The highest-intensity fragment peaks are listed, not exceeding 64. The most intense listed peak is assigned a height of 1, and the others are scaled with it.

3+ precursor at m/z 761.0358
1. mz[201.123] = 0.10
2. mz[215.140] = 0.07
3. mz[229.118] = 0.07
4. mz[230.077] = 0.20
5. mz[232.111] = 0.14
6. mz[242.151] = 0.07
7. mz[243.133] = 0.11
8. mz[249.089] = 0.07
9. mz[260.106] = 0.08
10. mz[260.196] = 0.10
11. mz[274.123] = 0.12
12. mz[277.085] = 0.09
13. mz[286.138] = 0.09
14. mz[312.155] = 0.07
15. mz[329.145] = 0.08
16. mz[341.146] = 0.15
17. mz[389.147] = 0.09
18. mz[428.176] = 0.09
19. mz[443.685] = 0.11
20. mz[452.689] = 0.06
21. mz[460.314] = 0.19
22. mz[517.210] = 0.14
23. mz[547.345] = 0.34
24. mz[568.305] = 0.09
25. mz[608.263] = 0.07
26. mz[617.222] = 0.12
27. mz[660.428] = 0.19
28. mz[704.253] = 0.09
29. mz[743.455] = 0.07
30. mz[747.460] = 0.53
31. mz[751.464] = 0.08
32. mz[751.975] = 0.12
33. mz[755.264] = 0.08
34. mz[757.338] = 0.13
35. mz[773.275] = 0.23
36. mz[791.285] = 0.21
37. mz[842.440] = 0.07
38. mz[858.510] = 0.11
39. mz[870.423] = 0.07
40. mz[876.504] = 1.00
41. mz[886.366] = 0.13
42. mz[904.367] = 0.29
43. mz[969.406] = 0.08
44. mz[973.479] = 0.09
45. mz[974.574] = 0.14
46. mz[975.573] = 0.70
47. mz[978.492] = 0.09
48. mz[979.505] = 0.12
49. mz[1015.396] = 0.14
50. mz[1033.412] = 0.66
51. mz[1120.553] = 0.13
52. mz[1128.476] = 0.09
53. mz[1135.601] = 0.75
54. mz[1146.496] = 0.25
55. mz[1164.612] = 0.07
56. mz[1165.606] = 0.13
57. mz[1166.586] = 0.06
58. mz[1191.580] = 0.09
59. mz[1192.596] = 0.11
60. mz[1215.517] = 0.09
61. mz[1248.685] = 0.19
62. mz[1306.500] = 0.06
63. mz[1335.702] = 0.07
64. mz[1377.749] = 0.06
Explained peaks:
  260.20 y2
  460.31 y4
  547.35 y5
  660.43 y6
  747.46 y7
  876.50 y8
  975.57 y9
  1135.60 y10
  568.31 y10++
  1248.69 y11
  277.09 b2
  617.22 b5
  704.25 b6
  791.29 b7
  904.37 b8
  1033.41 b9
  1146.50 b10
  773.28 b7-H2O
  886.37 b8-H2O
  1015.40 b9-H2O
  1128.48 b10-H2O
  249.09 a2
  201.12 int. SL
  215.14 int. LE-CO
  229.12 int. VE
  232.11 int. C(cam)V-CO
  243.13 int. LE
  260.11 int. C(cam)V
  274.12 int. IC(cam)
  341.15 int. PQD
  389.15 int. C(cam)VE
  428.18 int. PQDS
Sequence: M(ox)EPQDSSLEIC(cam)VESLSSLLK (99%)
Calculated monoisotopic mass: 2280.0865 Da
Matched intensity: 71%
Bond coverage: 14 of 19
Protein: E3 ubiquitin-protein ligase HECTD1 (HECTD1, Q9ULT8)
Residues whose order the peaks leave open: M1-E2, P3-D5, S17-L18, L19-K20

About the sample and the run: The sample originates from Homo sapiens. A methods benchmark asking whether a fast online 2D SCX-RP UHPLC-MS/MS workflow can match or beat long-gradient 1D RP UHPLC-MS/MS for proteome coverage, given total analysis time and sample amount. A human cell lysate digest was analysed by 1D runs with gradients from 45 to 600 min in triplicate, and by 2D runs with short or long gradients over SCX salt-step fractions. Digestion: trypsin. Fragmentation technique: HCD.